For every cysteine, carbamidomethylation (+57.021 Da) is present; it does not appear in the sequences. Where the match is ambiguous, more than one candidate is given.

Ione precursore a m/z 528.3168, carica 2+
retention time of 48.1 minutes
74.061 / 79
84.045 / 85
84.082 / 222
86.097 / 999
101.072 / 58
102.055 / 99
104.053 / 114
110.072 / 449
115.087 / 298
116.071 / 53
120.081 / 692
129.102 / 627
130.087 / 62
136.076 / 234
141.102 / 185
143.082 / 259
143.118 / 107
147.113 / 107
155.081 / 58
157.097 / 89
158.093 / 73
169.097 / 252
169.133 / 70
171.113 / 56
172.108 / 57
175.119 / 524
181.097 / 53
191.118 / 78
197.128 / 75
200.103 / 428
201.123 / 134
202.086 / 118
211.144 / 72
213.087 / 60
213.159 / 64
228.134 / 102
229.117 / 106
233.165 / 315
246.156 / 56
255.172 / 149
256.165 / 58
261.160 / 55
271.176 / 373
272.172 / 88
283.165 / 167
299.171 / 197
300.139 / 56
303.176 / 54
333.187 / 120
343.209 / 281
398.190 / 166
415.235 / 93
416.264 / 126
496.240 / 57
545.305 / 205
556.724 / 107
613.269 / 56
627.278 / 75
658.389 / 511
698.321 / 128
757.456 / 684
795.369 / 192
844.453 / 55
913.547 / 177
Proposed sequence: AAGVVLELQR
Estimated confidence: confident, 99%
Runners-up: none found
Elemental formula: C46H82N14O14 | Monoisotopic mass: 1054.6135 Da | Precursor error: +5.3 ppm | Explained intensity: 45% | Cleavages seen: 8 of 9 | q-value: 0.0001 | From protein: Glucose-6-phosphate isomerase (pgi, Q1CX51) | Observed mass: 1054.619 Da | Stretches of unproven order: none
Assigned peaks:
Imm-E-H2O	84.045
Imm-L/I	86.097
Imm-Q	101.072
Imm-E	102.055
a2	115.087
b2	143.082
y1-NH3	158.093
a3	172.108
y1	175.119
b3	200.103
internal-AGV	228.134
internal-GVV	256.165
a4	271.176
b4	299.171
y2	303.176
y3	416.264
y4	545.305
y5	658.389
y6	757.456
y8	913.547

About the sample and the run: The sample under study is from Myxococcus xanthus DK 1622. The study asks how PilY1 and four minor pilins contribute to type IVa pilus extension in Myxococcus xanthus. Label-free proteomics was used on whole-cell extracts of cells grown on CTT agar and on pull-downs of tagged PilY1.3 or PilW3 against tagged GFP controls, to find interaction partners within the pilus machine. Experimental condition: strain: DK1622 derivative. Protease used: trypsin. The instrument used was Q Exactive.